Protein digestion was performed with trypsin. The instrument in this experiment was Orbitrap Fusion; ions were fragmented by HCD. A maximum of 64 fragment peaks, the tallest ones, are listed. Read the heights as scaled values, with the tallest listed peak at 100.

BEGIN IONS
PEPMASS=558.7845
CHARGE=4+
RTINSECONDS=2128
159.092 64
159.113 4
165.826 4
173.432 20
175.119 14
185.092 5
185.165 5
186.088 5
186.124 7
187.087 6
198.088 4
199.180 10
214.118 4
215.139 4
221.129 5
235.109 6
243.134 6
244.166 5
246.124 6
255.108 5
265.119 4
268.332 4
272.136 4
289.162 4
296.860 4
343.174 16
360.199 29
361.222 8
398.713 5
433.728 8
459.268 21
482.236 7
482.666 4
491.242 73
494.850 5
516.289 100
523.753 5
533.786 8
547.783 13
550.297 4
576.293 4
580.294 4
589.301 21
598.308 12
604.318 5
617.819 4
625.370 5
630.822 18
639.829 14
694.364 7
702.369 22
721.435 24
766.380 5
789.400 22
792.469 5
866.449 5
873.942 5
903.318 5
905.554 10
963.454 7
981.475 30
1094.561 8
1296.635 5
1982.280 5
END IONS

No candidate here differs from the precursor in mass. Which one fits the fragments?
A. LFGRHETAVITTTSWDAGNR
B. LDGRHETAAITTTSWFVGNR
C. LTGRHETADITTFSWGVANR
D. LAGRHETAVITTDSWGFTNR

Candidate C: LTGRHETADITTFSWGVANR. The matched b and y ions number 2 for A, 2 for B, 16 for C and 2 for D.

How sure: very high
Fragment assignments: 159.092 Imm-W | 175.119 y1 | 186.088 AN internal | 215.139 b2 | 235.109 FS internal | 244.166 a3 | 272.136 y2-NH3 | 289.162 y2 | 343.174 y3-NH3 | 360.199 y3 | 433.728 b8++ | 459.268 y4 | 482.236 b9-H2O++ | 491.242 b9++ | 516.289 y5 | 547.783 b10++ | 589.301 b11-H2O++ | 598.308 b11++ | 617.819 y11-NH3++ | 639.829 b12-H2O++ | 694.364 b6 | 702.369 y6 | 789.400 y7 | 866.449 b8 | 981.475 b9 | 1094.561 b10